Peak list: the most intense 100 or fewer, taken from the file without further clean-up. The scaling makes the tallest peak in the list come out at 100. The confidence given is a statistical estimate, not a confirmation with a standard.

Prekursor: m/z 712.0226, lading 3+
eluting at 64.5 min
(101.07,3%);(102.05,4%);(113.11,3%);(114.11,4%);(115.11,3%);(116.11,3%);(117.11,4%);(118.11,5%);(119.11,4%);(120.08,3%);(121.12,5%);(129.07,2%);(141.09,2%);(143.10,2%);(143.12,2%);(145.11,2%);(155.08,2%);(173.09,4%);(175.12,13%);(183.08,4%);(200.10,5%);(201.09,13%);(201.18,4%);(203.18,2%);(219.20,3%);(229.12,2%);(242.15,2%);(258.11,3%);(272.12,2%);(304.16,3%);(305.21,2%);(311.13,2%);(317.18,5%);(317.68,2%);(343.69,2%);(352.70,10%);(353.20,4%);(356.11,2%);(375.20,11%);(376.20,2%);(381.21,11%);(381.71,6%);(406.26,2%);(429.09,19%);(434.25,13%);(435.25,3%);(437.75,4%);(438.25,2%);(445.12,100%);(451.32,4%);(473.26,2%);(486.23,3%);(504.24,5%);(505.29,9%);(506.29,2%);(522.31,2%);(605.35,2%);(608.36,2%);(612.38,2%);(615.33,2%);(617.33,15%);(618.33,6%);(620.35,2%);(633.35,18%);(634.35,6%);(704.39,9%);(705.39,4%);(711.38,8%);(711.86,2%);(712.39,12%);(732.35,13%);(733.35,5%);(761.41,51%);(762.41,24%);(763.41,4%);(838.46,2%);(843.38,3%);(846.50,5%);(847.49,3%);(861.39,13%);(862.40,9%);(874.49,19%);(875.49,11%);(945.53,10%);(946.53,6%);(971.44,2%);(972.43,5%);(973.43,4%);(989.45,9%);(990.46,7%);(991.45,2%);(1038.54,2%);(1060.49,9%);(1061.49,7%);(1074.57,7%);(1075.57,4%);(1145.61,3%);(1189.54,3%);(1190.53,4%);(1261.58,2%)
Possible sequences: {"[+304.2054]-EAQAGLAEAQEDLEAER": "99%"}
Molecular formula: C81[13C]7H144N25[15N]O35
Theoretical neutral mass: 2133.0493 Da
Order taken from the database: none
Labelled peaks: y1 at 175.12; y2 at 304.16; y3 at 375.20; y4 at 504.24; y5 at 617.33; y6 at 732.35; y7 at 861.39; y8 at 989.45; y9 at 1060.49; y10 at 1189.54; b1 at 434.25; b2 at 505.29; b3 at 633.35; b4 at 704.39; b5 at 761.41; b6 at 874.49; b7 at 945.53; b8 at 1074.57; b9 at 1145.61; y4-H2O at 486.23; y7-H2O at 843.38; y8-H2O at 971.44; y8-NH3 at 972.43; b3-H2O at 615.33; a1 at 406.26; a3 at 605.35; a6 at 846.50; int. AG at 129.07; int. AE-CO at 173.09; int. AE-H2O at 183.08; int. AQ at 200.10; int. AE at 201.09; int. DL at 229.12; int. AGL at 242.15; int. QE at 258.11; int. AEA at 272.12; imm Q at 101.07; imm E at 102.05; cleaved tag at 305.21; reporter at 113.11; reporter at 114.11; reporter at 115.11; reporter at 116.11; reporter at 117.11; reporter at 118.11; reporter at 119.11; reporter at 121.12; y3 M+1 at 376.20; b1 M+1 at 435.25; b2 M+1 at 506.29; y5 M+1 at 618.33; b3 M+1 at 634.35; b4 M+1 at 705.39; y6 M+1 at 733.35; b5 M+1 at 762.41; b5 M+2 at 763.41; a6 M+1 at 847.49; y7 M+1 at 862.40; b6 M+1 at 875.49; b7 M+1 at 946.53; y8-NH3 M+1 at 973.43; y8 M+1 at 990.46; y8 M+2 at 991.45; y9 M+1 at 1061.49; b8 M+1 at 1075.57

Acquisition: Species: Rattus rattus. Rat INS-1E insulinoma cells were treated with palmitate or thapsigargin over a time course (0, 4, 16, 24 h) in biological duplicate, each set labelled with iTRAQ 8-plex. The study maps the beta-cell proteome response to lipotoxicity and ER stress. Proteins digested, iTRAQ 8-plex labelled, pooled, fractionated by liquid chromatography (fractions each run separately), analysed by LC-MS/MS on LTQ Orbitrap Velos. Sample conditions: material: INS-1E insulinoma cells; strain: INS-1E. Digested with trypsin. Instrument: LTQ Orbitrap Velos; fragmentation: HCD.